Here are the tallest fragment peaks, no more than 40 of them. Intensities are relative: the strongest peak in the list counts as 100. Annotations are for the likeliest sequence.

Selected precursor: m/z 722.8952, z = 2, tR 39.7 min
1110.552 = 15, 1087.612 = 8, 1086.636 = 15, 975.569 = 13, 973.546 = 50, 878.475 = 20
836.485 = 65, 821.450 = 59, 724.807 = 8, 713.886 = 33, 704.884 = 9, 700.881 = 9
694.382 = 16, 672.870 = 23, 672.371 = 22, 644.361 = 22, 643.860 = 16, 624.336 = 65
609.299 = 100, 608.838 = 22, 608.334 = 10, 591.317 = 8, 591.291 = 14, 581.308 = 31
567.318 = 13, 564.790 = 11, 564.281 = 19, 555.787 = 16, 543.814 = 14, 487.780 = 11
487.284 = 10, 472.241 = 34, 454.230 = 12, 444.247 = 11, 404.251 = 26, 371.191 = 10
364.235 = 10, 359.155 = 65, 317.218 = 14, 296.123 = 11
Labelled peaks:
317.22  y3
359.16  b4
364.24  int(LHI)
371.19  int(GAEL)
404.25  y4
444.25  a5
454.23  b5-H2O
472.24  b5
487.28  y9++
543.81  y10++
555.79  b11-H2O++
564.79  b11++
567.32  y5
581.31  a6
591.29  b6-H2O
608.33  y11++
609.30  b6
624.34  y6
643.86  y12++
644.36  y12++ 13C
672.37  y13++
672.87  y13++ 13C
713.89  precursor-H2O++
821.45  b8
836.49  y8
878.48  b9
973.55  y9
1086.64  y10
1110.55  b11-H2O
Suggested sequence: TGAELHIVGYSLGK (secure, 99%)
Modifications: none; Molecular formula: C65H105N17O20; Calculated monoisotopic mass: 1443.7722 Da; Cleavages seen: 10 of 13; Measured neutral mass: 1443.776 Da; Residues whose order the peaks leave open: I7-V8, L12-K14

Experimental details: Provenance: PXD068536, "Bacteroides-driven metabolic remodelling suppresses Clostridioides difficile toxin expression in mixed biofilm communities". organism=Phocaeicola dorei CL02T00C15. Digestion enzyme: trypsin. The peptides were measured on timsTOF Pro.